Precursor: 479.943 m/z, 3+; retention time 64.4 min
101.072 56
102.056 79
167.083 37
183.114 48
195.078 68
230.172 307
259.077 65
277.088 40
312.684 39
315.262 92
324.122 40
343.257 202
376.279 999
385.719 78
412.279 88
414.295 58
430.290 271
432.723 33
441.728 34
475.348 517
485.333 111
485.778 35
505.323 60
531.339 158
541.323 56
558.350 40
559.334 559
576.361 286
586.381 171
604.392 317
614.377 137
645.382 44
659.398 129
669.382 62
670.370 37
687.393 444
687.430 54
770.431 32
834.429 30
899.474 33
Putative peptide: [TMT6plex]-ISEQM[Oxidation]EVK[TMT6plex] 99%
Chemical formula: C56[13C]8H110N12[15N]2O20S
Calculated mass: 1436.7951 Da
Cleavages seen: 7 of 7
Source protein: Beta sliding clamp (Dhaf_0002, B8FXW7)
Observed mass: 1436.807 Da
Residues the ladder does not order: none
What each peak is:
376.279	y1
559.334	b3
475.348	y2
687.393	b4
604.392	y3
230.172	intact tag
430.290	b2
343.257	b1
586.381	y3-H2O
531.339	a3
659.398	a4
315.262	a1
412.279	b2-H2O
102.056	imm(E)
259.077	int(M[Oxidation]E-H2O)
669.382	b4-H2O
541.323	b3-H2O
101.072	imm(Q)
687.430	y4-CH4SO
277.088	int(M[Oxidation]E)
670.370	b4-NH3
899.474	b6-CH4SO
770.431	b5-CH4SO
834.429	b5

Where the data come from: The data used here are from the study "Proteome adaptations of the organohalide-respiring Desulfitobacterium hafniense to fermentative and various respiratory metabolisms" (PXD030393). The material is from Desulfitobacterium hafniense DCB-2. Sample details: strain: DCB-2; material: cells; extract: OFF-Gel peptide fraction; fraction: 02. Protein cleavage by trypsin. The peptide ions were fragmented by HCD; the mass spectrometer was Orbitrap Fusion Lumos.